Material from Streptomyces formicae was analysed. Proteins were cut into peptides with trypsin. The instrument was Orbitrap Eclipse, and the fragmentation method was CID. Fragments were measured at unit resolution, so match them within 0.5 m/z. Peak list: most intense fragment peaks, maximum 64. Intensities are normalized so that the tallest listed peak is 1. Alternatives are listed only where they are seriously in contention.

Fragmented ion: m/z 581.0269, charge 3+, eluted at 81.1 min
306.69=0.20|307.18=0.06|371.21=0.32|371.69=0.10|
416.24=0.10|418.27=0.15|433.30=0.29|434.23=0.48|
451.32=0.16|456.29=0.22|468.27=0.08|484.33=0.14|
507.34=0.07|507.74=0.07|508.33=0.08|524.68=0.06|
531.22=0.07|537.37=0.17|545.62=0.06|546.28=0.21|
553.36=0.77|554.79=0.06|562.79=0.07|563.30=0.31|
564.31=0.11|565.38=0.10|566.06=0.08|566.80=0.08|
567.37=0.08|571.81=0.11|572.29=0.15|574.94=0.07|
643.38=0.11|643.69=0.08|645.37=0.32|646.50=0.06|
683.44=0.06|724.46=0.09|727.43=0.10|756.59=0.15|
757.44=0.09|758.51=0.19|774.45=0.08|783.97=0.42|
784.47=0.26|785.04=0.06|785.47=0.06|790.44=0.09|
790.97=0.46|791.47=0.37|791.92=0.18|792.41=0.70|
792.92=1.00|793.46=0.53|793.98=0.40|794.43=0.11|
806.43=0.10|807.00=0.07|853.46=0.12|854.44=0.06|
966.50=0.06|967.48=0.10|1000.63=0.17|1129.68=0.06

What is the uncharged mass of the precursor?
Mass (neutral) 1740.059 Da, computed as (m/z − 1.00728) × 3.

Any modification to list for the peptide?
Yes, as follows: a TMTpro tag on the N-terminus.

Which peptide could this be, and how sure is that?
[TMTpro]-AVAVLLEERPALR
Assignment confidence: very strong

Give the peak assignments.
| m/z | ion |
|---|---|
| 456.29 | y4 |
| 306.69 | y5(2+) |
| 371.21 | y6(2+) |
| 546.28 | b3 |
| 645.37 | b4 |
| 758.51 | b5 |
| 1000.63 | b7 |
| 1129.68 | b8 |
| 643.38 | b9(2+) |
| 727.43 | b11(2+) |
| 783.97 | b12(2+) |
| 853.46 | y7-NH3 |
| 966.50 | y8-NH3 |
| 646.50 | b4 13C |
| 854.44 | y7-NH3 13C |

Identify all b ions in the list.
b3, b4, b5, b7, b8, b9, b11 and b12.

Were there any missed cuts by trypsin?
None were missed.